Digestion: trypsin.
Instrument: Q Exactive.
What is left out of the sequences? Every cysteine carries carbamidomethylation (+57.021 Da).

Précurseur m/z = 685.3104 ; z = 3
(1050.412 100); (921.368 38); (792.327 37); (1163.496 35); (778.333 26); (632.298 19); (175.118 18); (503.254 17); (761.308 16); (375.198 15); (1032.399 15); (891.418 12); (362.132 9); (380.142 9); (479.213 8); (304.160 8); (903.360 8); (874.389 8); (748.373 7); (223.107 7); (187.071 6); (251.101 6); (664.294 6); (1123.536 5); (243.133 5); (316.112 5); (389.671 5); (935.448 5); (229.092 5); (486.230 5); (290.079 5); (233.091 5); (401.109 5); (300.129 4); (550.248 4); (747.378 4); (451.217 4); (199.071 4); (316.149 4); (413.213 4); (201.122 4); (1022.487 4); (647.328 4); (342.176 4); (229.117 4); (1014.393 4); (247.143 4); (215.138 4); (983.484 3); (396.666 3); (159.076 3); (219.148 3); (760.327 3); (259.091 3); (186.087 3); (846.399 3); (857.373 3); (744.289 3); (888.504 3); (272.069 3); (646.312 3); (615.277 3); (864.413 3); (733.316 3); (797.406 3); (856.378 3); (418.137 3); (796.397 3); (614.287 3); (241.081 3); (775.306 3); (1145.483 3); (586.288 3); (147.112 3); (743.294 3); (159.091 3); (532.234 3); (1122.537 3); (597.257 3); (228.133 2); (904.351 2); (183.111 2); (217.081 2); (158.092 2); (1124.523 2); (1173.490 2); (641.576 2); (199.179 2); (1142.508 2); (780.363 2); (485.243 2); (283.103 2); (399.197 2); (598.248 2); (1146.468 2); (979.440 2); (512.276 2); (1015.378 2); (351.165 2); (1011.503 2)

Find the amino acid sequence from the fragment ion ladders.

The precursor appears at m/z 685.3104 with charge 3+; its neutral mass is 2052.909 Da.

y series, read from the C-terminus, beginning at water plus a proton (19.018):
y1 175.118: +156.100 = R
y2 304.160: +129.042 = E
y3 375.198: +71.038 = A
y4 503.254: +128.056 = Q
y5 632.298: +129.044 = E
y6 792.327: +160.029 = C(+57.02)
y7 921.368: +129.041 = E
y8 1050.412: +129.044 = E
y9 1163.496: +113.084 = L/I
Interval from the last y ion to the full peptide (MH+): 890.42 = an unassigned stretch

b ions in order from the N-terminus, measured from a proton (1.007):
b2 251.101: +250.094 = maybe S + Y; order not shown
b3 380.142: +129.041 = E
b4 479.213: +99.071 = V
b5 550.248: +71.035 = A
b6 664.294: +114.046 = N
b7 778.333: +114.039 = N
b8 891.418: +113.085 = L/I

Partial sequence: {250.094}EVANNLLEECEQAER. Each L may be isoleucine.

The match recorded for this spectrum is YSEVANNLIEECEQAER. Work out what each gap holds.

YS weighs 250.095, for the gap of 250.094.
The whole peptide comes to 2052.906 Da, against 2052.909 measured.

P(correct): 0.99
Identified fragments:
1050.412 → y8
921.368 → y7
792.327 → y6
1163.496 → y9
778.333 → b7
632.298 → y5
175.118 → y1
503.254 → y4
761.308 → b7-NH3
375.198 → y3
1032.399 → y8-H2O
891.418 → b8
362.132 → b3-H2O
380.142 → b3
479.213 → b4
304.160 → y2
903.360 → y7-H2O
874.389 → b8-NH3
223.107 → a2
251.101 → b2
664.294 → b6
243.133 → internal IE
229.092 → internal NN
486.230 → y4-NH3
290.079 → internal EC
233.091 → b2-H2O
300.129 → internal ANN
550.248 → b5
451.217 → a4
199.071 → internal SE-H2O
316.149 → internal SEV
413.213 → internal ANNL
201.122 → internal EV-CO
342.176 → internal NNL
229.117 → internal EV
215.138 → internal IE-CO
396.666 → y6^2+
760.327 → b7-H2O
259.091 → internal EE
186.087 → internal AN
272.069 → internal EC-H2O
418.137 → internal CEQ
614.287 → y5-H2O
241.081 → internal EE-H2O
775.306 → y6-NH3
1145.483 → y9-H2O
532.234 → b5-H2O
228.133 → internal NL
904.351 → y7-NH3
217.081 → internal SE
158.092 → y1-NH3
485.243 → y4-H2O
399.197 → internal VANN
1146.468 → y9-NH3